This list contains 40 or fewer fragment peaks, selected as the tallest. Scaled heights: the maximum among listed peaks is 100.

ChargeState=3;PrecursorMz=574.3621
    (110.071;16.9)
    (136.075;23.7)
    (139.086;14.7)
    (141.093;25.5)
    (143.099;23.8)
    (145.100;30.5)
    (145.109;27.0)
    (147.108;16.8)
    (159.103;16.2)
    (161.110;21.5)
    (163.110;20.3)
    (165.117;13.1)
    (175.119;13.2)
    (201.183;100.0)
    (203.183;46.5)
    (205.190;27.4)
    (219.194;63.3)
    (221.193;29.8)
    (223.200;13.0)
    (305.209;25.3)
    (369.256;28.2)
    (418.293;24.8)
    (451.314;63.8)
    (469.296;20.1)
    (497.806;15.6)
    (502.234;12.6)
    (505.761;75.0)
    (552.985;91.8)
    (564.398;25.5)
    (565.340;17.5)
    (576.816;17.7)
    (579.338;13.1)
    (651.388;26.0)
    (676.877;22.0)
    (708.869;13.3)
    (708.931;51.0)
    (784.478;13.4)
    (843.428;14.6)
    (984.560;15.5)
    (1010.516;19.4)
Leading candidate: (itraq8)-K(itraq8)AEGYLK(itraq8) [98%]
Modifications: an iTRAQ 8-plex tag on the N-terminus, an iTRAQ 8-plex tag on K1 and an iTRAQ 8-plex tag on K7 | Precursor mass error: -0.4 ppm | Matched intensity: 21% | Cleavages seen: 5 of 6
Ions assigned: 451.31 y1, 369.26 b1++, 564.40 y2, 305.21 intact tag, 136.08 immonium Y, 469.30 b3++, 497.81 b4++, 984.56 y6, 784.48 y4, 579.34 b5++

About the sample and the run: The analysed material came from Triticum aestivum. The digestion used trypsin. These spectra were measured on Q Exactive HF.